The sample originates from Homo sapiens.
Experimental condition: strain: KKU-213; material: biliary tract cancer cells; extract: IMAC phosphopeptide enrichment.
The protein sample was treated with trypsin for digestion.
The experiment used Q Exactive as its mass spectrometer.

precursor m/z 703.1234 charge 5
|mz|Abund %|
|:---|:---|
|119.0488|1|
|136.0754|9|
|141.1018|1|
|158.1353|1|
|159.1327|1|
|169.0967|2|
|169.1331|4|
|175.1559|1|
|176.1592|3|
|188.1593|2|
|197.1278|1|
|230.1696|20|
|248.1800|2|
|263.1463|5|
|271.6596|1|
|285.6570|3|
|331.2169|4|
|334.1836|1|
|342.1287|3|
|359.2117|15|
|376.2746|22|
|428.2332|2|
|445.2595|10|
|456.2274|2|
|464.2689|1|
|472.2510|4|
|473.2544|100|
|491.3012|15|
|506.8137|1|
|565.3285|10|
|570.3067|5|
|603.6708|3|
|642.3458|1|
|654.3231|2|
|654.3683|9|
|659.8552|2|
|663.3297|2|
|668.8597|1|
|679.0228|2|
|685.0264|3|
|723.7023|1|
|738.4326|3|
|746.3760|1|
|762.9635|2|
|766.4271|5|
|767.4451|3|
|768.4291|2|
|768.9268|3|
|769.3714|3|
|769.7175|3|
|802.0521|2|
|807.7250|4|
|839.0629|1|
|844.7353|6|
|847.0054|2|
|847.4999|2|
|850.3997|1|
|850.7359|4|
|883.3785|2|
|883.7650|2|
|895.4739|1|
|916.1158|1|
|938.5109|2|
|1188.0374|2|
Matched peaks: b2 = 473.2544, y1 = 376.2746, intact tag = 230.1696, b1 = 359.2117, y2 = 491.3012, a2 = 445.2595, y10+++ = 565.3285, y3 = 654.3683, imm Y = 136.0754, b3 = 570.3067, b5 = 766.4271, a1 = 331.2169, int. PV-CO = 169.1331, y11+++ = 603.6708, y13+++ = 685.0264, a5 = 738.4326, y4 = 767.4451, b2-NH3 = 456.2274, y6 = 938.5109, y9-H2O++ = 659.8552, b6 = 895.4739, int. PV = 197.1278, y9++ = 668.8597
Peptide: [+229.1629]-ENPPVEDS[+79.9663]S[+79.9663]DEDDK[+229.1629]RNQGNLYDK[+229.1629]
Estimated confidence: 0.99
Elemental formula: C132[13C]12H228N35[15N]3O59P2
Theoretical neutral mass: 3510.5798 Da
Intensity explained: 74%
Cleavages seen: 14 of 22
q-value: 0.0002
Protein match: Dolichyl-diphosphooligosaccharide--protein glycosyltransferase subunit STT3B (STT3B, Q8TCJ2)
Residues whose order the peaks leave open: P4-V5, D7-D10, E11-D12, R15-Q17, G18-N19